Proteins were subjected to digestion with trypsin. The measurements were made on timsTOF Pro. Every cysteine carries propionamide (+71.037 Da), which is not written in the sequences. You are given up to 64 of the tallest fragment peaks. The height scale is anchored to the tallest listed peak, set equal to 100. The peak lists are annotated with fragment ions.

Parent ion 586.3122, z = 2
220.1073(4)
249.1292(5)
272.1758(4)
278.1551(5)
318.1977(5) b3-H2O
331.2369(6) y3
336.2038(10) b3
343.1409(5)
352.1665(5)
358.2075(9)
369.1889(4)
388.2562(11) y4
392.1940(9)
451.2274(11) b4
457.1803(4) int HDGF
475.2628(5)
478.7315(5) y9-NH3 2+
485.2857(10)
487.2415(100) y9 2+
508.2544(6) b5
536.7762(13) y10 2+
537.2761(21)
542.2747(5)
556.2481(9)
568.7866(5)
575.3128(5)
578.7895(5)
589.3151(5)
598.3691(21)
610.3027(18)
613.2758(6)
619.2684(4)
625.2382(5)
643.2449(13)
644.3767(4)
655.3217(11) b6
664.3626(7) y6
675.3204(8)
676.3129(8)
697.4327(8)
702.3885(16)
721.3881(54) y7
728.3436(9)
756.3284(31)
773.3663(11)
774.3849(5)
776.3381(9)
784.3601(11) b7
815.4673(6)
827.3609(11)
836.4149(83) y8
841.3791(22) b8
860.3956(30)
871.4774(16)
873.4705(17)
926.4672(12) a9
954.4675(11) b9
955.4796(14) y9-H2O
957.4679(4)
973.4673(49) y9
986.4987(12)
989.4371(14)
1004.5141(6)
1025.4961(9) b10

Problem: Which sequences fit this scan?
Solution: VVHDGFEGLAK, secure

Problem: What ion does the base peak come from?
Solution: The ion y9 2+ gives the peak at m/z 487.2415; it corresponds to the last 9 residues (HDGFEGLAK), charge 2+.

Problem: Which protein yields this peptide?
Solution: ATP-dependent 6-phosphofructokinase, liver type (PFKL, P17858), residues 434 to 444 (not unique: other genes encoding it, 1).

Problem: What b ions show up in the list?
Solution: b3, b4, b5, b6, b7, b8, b9 and b10.